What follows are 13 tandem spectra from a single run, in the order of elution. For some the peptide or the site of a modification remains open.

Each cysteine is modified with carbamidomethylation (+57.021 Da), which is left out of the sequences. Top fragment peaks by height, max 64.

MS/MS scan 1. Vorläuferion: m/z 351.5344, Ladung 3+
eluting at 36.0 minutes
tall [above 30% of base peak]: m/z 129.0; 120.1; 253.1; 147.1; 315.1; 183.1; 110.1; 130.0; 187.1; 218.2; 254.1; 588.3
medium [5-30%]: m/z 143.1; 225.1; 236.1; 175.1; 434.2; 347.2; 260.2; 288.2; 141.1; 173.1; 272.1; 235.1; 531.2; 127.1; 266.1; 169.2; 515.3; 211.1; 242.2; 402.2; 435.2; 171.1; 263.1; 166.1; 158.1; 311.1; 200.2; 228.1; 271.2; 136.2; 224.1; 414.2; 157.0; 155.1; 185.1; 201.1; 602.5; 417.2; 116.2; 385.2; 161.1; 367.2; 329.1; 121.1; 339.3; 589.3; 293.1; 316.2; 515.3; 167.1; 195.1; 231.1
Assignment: no reliable match

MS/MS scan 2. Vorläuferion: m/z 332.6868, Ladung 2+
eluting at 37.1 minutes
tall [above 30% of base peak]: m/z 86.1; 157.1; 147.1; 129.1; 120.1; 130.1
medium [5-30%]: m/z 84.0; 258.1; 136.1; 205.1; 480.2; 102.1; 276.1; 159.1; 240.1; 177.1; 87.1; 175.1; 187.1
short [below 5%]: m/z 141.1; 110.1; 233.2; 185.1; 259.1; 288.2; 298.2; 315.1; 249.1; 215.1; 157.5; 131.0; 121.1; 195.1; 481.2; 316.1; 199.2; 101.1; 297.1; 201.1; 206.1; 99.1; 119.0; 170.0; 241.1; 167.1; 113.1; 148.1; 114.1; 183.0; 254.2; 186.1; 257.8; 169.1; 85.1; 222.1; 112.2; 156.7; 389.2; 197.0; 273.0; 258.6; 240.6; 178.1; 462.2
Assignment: unassigned

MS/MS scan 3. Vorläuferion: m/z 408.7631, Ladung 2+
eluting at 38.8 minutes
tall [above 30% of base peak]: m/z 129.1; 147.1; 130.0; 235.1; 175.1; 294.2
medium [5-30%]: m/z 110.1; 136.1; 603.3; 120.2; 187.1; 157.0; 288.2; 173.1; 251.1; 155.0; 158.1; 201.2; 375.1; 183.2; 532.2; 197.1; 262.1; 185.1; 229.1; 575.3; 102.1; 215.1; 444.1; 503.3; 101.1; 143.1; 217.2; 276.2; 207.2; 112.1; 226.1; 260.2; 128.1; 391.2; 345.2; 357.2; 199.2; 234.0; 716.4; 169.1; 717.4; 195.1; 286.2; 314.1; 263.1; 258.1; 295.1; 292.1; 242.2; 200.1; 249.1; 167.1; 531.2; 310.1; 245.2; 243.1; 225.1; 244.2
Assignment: VTLKLDK (90%)
Mass error: -0.0 ppm | Protein: Alpha-2-macroglobulin (yfhM, P76578) | Order taken from the database: V1-T2
Fragment annotation: y1-18 = 129.1 | y1 = 147.1 | a2 = 173.1 | b2 = 201.2 | y3 = 375.1 | b2-18 = 183.2 | y2 = 262.1 | y4 = 503.3 | y3-18 = 357.2 | a3 = 286.2 | b3 = 314.1 | y2-17 = 245.2

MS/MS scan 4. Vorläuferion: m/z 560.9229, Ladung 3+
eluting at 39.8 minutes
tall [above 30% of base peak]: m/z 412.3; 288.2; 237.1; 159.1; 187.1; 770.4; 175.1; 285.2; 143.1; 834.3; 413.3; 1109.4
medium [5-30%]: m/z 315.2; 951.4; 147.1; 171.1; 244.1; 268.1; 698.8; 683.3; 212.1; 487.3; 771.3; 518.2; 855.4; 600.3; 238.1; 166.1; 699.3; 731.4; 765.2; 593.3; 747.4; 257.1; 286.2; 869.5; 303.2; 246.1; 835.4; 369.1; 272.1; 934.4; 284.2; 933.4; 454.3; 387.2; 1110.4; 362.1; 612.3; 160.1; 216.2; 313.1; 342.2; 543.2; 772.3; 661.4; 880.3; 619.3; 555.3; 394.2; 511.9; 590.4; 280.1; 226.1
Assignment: FHGMYQQDDRDIR (75%)
Fragment annotation: y2 = 288.2 | b4^2 = 237.1 | y1 = 175.1 | b2 = 285.2 | b2^2 = 143.1 | y11^2 = 698.8 | a2 = 257.1 | b3 = 342.2 | y4^2 = 280.1

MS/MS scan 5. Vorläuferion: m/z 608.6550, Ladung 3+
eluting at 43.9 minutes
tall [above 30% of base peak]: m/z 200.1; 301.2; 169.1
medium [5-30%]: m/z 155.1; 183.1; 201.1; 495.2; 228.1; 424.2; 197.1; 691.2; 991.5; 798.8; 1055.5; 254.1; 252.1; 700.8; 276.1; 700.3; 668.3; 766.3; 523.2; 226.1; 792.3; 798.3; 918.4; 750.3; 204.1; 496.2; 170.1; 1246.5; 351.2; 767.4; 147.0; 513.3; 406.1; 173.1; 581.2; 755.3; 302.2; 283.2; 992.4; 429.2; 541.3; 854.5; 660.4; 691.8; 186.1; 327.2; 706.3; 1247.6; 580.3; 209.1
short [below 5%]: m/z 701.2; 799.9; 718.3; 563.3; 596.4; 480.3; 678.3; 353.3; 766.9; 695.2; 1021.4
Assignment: unidentified

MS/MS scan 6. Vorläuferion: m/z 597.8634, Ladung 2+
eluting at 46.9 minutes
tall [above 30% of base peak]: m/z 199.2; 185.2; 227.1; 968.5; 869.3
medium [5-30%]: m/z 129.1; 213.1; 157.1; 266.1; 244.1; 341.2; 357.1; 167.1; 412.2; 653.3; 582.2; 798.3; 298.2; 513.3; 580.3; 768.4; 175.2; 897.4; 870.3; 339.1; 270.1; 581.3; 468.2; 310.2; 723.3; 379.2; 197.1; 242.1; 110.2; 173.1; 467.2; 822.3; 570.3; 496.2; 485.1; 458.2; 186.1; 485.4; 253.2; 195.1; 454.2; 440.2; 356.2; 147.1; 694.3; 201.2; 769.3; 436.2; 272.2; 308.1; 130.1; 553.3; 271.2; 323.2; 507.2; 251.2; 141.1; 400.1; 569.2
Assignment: unknown

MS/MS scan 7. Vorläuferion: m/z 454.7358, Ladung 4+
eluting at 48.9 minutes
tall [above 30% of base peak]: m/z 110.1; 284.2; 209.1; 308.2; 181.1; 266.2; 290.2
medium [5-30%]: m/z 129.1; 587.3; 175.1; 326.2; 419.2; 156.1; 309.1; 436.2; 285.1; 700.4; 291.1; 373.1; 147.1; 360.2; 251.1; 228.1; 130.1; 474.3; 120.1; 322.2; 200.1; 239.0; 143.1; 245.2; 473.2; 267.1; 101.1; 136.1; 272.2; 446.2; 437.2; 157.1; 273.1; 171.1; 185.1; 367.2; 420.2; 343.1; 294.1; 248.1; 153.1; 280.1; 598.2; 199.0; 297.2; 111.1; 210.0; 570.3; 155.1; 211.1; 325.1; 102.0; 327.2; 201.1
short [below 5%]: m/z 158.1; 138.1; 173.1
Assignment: no reliable match

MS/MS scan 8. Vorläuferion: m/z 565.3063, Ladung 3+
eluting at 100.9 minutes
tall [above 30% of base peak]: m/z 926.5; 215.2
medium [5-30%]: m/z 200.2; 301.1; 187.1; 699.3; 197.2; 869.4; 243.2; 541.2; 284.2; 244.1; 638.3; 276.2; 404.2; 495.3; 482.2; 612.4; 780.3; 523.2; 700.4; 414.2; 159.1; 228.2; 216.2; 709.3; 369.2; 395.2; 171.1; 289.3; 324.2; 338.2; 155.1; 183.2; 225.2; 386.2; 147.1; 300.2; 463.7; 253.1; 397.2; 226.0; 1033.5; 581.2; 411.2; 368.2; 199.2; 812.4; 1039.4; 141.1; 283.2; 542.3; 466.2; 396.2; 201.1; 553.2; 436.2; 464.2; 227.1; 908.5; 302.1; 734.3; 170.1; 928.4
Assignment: no peptide assigned

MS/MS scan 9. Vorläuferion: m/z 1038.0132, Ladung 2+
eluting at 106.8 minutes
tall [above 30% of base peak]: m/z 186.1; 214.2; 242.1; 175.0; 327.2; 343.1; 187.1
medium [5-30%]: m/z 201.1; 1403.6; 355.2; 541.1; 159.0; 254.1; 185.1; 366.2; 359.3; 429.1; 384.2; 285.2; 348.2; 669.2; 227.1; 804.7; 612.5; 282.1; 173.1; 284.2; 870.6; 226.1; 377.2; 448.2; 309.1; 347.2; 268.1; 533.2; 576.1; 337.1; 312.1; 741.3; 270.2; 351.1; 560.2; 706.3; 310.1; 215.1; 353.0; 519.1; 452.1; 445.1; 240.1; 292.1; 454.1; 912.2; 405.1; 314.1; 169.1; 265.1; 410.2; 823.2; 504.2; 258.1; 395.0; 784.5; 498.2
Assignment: none found

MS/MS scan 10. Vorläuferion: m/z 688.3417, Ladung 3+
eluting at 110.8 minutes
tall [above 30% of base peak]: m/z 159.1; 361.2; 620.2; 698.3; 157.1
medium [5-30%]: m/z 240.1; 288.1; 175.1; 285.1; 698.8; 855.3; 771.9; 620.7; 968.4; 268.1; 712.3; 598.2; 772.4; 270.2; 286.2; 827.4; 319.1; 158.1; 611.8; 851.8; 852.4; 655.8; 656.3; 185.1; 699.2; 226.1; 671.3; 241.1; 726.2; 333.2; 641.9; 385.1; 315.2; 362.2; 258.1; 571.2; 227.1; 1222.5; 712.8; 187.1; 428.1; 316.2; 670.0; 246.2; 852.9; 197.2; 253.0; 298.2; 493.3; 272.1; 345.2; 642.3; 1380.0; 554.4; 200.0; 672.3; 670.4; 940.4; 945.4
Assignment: RQPSEQELRDALFCWK (99%)
Mass error: -1.1 ppm | Protein: Bifunctional purine biosynthesis protein PurH (purH, P15639) | Order taken from the database: R1-Q2, P3-E5, R9-D10, W15-K16
Fragment annotation: imm W = 159.1 | b10^2 = 620.2 | a6 = 698.3 | b2 = 285.1 | b7 = 855.3 | b8 = 968.4 | b2-17 = 268.1 | b12^2 = 712.3 | b5 = 598.2 | a7 = 827.4 | b11^2 = 655.8 | b6 = 726.2 | y2 = 333.2 | y2-18 = 315.2 | b7^2 = 428.1 | y3 = 493.3

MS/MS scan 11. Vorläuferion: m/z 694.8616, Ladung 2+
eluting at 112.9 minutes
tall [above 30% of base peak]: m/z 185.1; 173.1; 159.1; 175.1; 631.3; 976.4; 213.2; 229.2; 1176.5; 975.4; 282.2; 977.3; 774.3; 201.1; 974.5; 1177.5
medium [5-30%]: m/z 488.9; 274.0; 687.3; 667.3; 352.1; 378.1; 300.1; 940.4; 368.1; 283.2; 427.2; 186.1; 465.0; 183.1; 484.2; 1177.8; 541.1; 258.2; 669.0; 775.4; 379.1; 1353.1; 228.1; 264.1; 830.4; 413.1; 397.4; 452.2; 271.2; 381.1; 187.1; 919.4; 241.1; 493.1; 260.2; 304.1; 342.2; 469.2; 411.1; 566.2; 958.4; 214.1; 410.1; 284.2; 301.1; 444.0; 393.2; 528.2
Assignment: IDWSLSAAQLER (95%)
Mass error: -0.7 ppm | Protein: Methionyl-tRNA formyltransferase (fmt, Q8X8F1) | Order taken from the database: I1-D2, S4-L5, A7-L10
Fragment annotation: imm W = 159.1 | y1 = 175.1 | b2 = 229.2 | y7 = 774.3 | a2 = 201.1 | y9 = 974.5 | y6 = 687.3 | b4-18 = 484.2 | y7 isotope = 775.4 | y2 = 304.1 | y4-17 = 528.2

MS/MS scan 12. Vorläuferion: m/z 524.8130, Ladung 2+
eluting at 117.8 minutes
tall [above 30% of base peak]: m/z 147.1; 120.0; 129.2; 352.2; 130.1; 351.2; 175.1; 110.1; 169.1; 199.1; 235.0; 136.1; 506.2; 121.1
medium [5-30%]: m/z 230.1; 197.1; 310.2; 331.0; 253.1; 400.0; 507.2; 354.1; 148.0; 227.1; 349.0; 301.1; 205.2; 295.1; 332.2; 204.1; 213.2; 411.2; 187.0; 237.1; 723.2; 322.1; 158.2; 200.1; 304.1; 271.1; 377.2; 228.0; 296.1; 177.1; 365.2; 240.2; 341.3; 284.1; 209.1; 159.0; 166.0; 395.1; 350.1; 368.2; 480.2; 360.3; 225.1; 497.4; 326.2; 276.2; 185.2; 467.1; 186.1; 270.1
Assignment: no confident match

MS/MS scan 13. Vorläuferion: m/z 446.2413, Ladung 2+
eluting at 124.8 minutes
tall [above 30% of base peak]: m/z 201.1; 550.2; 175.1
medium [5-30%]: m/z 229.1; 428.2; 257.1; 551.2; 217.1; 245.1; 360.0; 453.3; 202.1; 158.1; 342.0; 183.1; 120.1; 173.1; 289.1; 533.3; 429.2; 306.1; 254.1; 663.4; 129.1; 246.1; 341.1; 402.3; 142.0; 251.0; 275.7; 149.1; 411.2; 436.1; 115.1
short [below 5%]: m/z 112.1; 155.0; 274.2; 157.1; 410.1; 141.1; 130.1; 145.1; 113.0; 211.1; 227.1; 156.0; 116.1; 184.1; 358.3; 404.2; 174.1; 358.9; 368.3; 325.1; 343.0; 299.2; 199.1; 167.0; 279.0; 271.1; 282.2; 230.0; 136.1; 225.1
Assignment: DLLPFMR (85%)
Mass error: -0.4 ppm | Protein: Magnesium and cobalt efflux protein CorC (corC, P0AE80) | Order taken from the database: D1-L2
Fragment annotation: a2 = 201.1 | y4 = 550.2 | y1 = 175.1 | b2 = 229.1 | y4 isotope = 551.2 | y3 = 453.3 | y1-17 = 158.1 | imm F = 120.1 | y2-17 = 289.1 | y4-17 = 533.3 | y2 = 306.1 | y5 = 663.4 | y1-18 = 157.1 | b2-18 = 211.1

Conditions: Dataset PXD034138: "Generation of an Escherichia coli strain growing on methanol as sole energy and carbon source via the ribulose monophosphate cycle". The analysed material came from Escherichia coli. Digestion of the proteins employed trypsin. Mass spectrometer: Orbitrap Fusion Lumos. The fragment scans are low resolution (about ±0.5 m/z).